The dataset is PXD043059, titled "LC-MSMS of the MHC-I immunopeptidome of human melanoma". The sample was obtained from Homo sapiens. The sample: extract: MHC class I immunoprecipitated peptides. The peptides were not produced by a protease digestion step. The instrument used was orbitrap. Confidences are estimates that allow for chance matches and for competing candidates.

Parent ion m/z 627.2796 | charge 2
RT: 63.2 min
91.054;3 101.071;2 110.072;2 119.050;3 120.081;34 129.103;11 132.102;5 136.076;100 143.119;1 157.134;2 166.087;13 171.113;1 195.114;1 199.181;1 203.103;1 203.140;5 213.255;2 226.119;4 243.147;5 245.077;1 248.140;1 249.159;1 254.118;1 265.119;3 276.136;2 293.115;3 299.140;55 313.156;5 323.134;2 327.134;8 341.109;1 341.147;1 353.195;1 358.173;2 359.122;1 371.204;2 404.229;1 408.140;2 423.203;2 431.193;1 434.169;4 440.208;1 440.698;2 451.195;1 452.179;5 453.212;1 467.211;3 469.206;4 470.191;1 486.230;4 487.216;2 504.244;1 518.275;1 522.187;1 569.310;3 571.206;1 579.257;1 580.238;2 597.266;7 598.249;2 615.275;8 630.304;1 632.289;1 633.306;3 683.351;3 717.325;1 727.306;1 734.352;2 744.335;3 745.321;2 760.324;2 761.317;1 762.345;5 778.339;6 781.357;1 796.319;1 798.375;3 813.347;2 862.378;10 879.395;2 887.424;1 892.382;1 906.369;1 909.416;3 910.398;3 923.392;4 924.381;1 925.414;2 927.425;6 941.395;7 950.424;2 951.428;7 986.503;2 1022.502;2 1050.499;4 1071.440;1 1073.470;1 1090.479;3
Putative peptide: YYEDNKQFF
Chance of being right: 99%
PTMs: none
Bond coverage: 8 of 8
Protein's organism: Homo sapiens
Precursor neutral mass: 1252.545 Da
What each peak is: 101.071 is immonium Q | 120.081 is immonium F | 136.076 is immonium Y | 166.087 is y1 | 243.147 is int(NK) | 245.077 is int(ED) | 248.140 is int(QF-CO) | 265.119 is int(YE-CO) | 276.136 is int(QF) | 293.115 is int(YE) | 299.140 is a2 | 313.156 is y2 | 327.134 is b2 | 341.109 is int(EDN-H2O) | 358.173 is int(DNK) | 359.122 is int(EDN) | 371.204 is int(NKQ) | 404.229 is int(KQF) | 408.140 is int(YED) | 423.203 is y3-H2O | 486.230 is int(DNKQ) | 487.216 is int(EDNK) | 518.275 is int(NKQF) | 522.187 is int(YEDN) | 569.310 is y4 | 571.206 is b4 | 683.351 is y5 | 781.357 is y6-NH3 | 796.319 is b6-NH3 | 798.375 is y6 | 813.347 is b6 | 909.416 is y7-H2O | 910.398 is y7-NH3 | 923.392 is b7-H2O | 924.381 is b7-NH3 | 927.425 is y7 | 941.395 is b7 | 1071.440 is b8-NH3 | 1073.470 is y8-NH3 | 1090.479 is y8